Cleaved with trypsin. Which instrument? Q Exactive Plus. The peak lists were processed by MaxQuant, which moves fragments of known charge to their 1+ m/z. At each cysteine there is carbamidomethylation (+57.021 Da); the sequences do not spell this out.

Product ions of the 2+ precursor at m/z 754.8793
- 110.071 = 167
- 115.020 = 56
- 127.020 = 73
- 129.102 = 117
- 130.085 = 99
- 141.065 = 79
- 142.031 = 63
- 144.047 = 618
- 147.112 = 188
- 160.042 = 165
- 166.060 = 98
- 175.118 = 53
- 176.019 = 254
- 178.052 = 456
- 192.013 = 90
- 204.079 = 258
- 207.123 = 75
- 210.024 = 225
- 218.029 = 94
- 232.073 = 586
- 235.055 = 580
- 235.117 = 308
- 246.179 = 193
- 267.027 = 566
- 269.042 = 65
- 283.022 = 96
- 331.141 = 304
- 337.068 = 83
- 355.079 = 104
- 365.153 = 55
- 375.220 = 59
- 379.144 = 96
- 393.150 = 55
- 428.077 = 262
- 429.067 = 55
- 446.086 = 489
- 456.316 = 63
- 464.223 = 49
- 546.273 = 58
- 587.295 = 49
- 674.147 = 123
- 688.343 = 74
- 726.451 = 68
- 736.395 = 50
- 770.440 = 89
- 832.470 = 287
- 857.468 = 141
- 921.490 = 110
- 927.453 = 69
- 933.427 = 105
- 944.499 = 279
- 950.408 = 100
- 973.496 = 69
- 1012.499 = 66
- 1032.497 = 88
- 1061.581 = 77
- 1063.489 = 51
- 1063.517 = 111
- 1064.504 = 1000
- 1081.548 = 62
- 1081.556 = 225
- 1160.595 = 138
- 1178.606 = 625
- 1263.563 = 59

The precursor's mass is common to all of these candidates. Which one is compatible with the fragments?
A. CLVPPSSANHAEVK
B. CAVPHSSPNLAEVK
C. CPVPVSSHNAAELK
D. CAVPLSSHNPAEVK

The answer is B.

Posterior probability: 0.99
Annotated peaks:
110.07,imm. H
129.10,y1-H2O
130.09,y1-NH3
147.11,y1
204.08,a2
232.07,b2
246.18,y2
331.14,b3
375.22,y3
770.44,y7
857.47,y8
944.50,y9
950.41,b9
1063.49,b10
1081.56,y10
1160.60,y11-H2O
1178.61,y11
1263.56,b12